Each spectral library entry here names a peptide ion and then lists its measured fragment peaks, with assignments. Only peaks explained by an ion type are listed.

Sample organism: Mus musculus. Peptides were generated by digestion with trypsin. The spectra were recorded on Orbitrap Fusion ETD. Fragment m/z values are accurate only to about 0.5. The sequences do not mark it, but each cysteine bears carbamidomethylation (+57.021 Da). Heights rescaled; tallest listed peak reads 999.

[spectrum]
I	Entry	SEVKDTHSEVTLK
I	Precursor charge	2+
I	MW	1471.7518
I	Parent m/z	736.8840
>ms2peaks
559.21 = 179 = b5;
579.41 = 221 = y10++;
628.94 = 999 = y11++;
676.34 = 227 = y6;
728.03 = 954 = parent-H2O++;
797.33 = 296 = b7;
914.32 = 650 = y8;
915.27 = 238 = y8 iso1;
1029.46 = 621 = y9;
1030.46 = 212 = y9 iso1;
1112.43 = 321 = b10
How sure: 99%